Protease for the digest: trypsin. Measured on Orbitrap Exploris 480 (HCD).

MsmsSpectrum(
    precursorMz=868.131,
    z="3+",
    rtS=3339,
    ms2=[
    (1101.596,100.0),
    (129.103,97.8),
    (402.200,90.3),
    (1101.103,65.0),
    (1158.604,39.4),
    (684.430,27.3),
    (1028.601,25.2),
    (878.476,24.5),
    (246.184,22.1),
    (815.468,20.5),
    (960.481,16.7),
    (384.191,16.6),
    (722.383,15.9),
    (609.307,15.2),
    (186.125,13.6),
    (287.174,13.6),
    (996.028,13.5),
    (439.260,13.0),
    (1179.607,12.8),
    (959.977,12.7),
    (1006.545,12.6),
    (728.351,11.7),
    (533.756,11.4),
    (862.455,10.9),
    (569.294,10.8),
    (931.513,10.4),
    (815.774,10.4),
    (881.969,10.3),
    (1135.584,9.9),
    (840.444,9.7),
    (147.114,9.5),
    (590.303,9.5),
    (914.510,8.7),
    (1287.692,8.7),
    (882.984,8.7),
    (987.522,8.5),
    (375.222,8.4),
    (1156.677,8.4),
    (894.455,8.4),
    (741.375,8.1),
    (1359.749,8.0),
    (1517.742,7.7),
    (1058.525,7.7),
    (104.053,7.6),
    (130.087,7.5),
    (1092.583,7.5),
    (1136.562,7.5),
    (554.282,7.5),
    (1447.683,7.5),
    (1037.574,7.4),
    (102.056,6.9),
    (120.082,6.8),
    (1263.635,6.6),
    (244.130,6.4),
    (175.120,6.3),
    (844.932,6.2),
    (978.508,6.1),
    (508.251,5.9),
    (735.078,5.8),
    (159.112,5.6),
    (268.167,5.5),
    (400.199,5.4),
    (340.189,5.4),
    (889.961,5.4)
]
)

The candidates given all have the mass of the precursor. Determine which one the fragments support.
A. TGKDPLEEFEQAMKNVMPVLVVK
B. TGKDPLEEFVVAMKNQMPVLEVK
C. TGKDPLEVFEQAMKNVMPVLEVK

TGKDPLEVFEQAMKNVMPVLEVK, labeled C. b and y ions with a match: 9 for A, 14 for B and 21 for C.

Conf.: 99%
Peak identities: y19++ M+1 1101.596, y1-H2O+ 129.103, b4+ 402.200, y19++ 1101.103, y20++ 1158.604, y6+ 684.430, y9+ 1028.601, y2+ 246.184, y7+ 815.468, b17++ M+1 960.481, b4-H2O+ 384.191, GK internal 186.125, b3+ 287.174, y17++ 996.028, PLEV internal 439.260, b17++ 959.977, precursor-NH3+++ 862.455, y16++ 931.513, y15++ 881.969, b8+ 840.444, y1+ 147.114, y11+ 1287.692, b9+ 987.522, y3+ 375.222, y10+ 1156.677, b16++ 894.455, b7+ 741.375, M immonium 104.053, y1-NH3+ 130.087, y19-NH3++ 1092.583, E immonium 102.056, F immonium 120.082, KD internal 244.130, b15++ 844.932, PLE internal 340.189
Likely also present: SVDPAVLEMIDVAQEQGVITAFDR [z=3] - y1+ 175.120, y4+ 508.251, b6+ 569.294, y6+ 722.383, y8+ 878.476, y10+ 1135.584, y11+ 1263.635